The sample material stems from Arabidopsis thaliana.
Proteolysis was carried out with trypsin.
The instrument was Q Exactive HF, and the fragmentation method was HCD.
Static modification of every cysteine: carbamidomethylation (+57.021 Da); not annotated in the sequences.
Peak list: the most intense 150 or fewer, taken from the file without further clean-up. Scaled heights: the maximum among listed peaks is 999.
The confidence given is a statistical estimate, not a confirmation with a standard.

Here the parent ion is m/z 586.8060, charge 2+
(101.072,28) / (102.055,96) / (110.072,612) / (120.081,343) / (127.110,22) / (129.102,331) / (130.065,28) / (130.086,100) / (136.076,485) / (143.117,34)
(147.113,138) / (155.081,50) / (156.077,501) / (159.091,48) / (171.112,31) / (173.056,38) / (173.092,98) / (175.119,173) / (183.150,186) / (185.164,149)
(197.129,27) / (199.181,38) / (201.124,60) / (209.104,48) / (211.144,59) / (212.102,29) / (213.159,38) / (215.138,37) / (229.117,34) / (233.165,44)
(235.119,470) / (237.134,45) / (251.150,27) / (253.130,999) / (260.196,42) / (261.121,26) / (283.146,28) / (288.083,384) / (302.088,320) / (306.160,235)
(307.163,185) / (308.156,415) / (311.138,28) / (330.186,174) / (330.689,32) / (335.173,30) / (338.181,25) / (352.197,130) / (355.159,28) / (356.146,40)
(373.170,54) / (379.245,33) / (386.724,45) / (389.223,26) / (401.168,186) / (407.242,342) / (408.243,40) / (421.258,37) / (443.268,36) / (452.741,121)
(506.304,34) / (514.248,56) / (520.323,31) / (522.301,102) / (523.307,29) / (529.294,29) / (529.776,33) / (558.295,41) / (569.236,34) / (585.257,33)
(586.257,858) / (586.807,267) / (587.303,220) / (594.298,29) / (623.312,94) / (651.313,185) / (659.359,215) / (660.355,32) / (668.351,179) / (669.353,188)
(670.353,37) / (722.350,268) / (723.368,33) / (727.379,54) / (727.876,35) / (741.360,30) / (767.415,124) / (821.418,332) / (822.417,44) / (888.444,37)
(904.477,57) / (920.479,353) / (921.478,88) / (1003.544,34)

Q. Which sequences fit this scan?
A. DGDLLHAVVPH
Confidence: 0.99

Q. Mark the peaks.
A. y1 +H 156.08, y2 +P 253.13, y3 +V 352.20, y5 +AV 522.30, y6 +H 659.36, y6++ 330.19, y7++ +L 386.72, y8++ +L 443.27, y10++ +GD 529.29, b2 +DG 173.06, b3 +D 288.08, b4 +L 401.17, b5 +L 514.25, b6 +H 651.31, b7 +A 722.35, b8 +V 821.42, b9 +V 920.48, y2-H2O 235.12, a4 373.17, a6 623.31, parent++ 586.81, internal-AV-CO 143.12, internal-AV 171.11, internal-VP 197.13, internal-DL-CO 201.12, internal-HA 209.10, internal-DL 229.12, internal-LH 251.15, internal-HAVV 407.24, internal-LHAV 421.26, imm(H) 110.07, y6++ isotope 330.69, internal-HAVV isotope 408.24, y5 isotope 523.31, b8 isotope 822.42, b9 isotope 921.48

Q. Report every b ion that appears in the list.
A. b2, b3, b4, b5, b6, b7, b8 and b9.

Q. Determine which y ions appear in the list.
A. y1, y2, y3, y5, y6, y7, y8 and y10.